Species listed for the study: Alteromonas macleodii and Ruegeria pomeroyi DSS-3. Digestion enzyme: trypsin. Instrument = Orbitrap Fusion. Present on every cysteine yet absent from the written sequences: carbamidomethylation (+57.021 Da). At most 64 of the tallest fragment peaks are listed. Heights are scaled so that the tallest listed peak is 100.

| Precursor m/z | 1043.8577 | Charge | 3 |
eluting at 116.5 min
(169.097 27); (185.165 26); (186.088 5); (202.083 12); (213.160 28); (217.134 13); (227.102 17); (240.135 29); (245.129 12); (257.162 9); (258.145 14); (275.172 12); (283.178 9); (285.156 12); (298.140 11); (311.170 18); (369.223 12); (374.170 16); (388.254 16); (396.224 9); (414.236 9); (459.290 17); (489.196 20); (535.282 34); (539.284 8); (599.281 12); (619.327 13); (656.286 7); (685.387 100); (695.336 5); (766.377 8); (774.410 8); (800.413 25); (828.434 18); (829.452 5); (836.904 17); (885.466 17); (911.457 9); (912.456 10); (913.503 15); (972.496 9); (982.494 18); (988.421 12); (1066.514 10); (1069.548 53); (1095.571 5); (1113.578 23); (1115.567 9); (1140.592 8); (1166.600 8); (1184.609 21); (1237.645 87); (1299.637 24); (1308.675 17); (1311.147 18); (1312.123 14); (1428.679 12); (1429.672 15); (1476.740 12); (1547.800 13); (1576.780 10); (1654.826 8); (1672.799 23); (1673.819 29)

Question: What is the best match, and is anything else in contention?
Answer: NAVNEALAQALAASEEPAAAPAPSGPPLTSGEK
Probability correct: 99%

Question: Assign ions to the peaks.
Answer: b2 186.09; PAA internal 240.14; a3 257.16; y2-18 258.15; b3 285.16; EPA internal 298.14; PAAA internal 311.17; y11^2 535.28; b6 599.28; y13^2 619.33; b7-17 695.34; b8-17 766.38; y17^2 774.41; y8 828.43; y9 885.47; b9 911.46; b9+i 912.46; y10 972.50; b10 982.49; y11 1069.55; b11 1095.57; y12 1140.59; b12 1166.60; b13 1237.65; y14 1308.68; y17 1547.80

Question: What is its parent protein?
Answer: TonB domain protein, putative (SPO3110, Q5LNU3, Ruegeria pomeroyi), residues 249 to 281.

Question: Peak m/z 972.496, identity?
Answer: You are looking at y10 at m/z 972.496, which corresponds to the last 10 residues (SGPPLTSGEK), charge 1+.

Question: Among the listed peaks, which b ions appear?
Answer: b2, b3, b6, b9, b10, b11, b12 and b13.